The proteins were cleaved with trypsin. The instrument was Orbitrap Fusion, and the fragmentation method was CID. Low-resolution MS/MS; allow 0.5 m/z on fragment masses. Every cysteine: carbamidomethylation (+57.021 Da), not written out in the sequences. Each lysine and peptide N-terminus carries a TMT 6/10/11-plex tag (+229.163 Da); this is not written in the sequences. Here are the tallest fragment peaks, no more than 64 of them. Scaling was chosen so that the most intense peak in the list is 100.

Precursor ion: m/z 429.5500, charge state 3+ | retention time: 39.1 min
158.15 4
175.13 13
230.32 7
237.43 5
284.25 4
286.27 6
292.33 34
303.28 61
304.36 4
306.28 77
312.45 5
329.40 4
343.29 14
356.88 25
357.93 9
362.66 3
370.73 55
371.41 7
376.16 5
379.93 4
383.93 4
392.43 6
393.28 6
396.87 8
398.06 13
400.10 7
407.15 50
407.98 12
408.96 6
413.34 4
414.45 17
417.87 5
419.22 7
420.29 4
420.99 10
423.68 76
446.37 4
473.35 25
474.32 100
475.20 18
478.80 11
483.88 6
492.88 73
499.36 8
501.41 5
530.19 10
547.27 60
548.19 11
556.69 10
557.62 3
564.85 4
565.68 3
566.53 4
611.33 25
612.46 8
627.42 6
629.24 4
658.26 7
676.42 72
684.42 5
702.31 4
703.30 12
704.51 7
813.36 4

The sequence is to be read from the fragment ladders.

Precursor (3+) at m/z 429.5500: neutral mass 1285.628 Da.

Stepping through the y ions from the C-terminus, beginning from water plus a proton (19.018):
y1 175.13: +156.11 = R
y2 303.28: +128.15 = Q
y4 547.27: +243.99 = a gap that may be D + E, or F + P, or L/I + M, or M(+15.99) + P (this step gives no order)
y5 676.42: +129.15 = E
y6 813.36: +136.94 = H
Between the last y ion and the whole peptide (MH+): 473.28 = a gap that may be D + E, or F + P, or L/I + M, or M(+15.99) + P, after taking off the terminal +229.16 (this step gives no order)

Start at 1.007 (a proton) and follow the b series from the N-terminus:
b1 343.29: +342.28 = L/I with the terminal +229.16
b2 474.32: +131.03 = M
b3 611.33: +137.01 = H

So far the sequence reads LMHE[243.99 Da]QR, with masses in place of the unread parts. L = Leu or Ile.

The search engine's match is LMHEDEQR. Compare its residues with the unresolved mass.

243.99: DE, 244.070 by calculation
Total: 1285.629 Da calculated, 1285.628 Da from the precursor.

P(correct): 99%
Ions assigned: y1-NH3 = 158.15, y1 = 175.13, y2 = 303.28, b3^2 = 306.28, b1 = 343.29, b4^2 = 370.73, y6^2 = 407.15, precursor-H2O^3 = 423.68, a2 = 446.37, b2 = 474.32, b2 isotope = 475.20, b6^2 = 492.88, y4-NH3 = 530.19, y4 = 547.27, y4 isotope = 548.19, b7^2 = 556.69, b3 = 611.33, b3 isotope = 612.46, y5-H2O = 658.26, y5 = 676.42, y6 = 813.36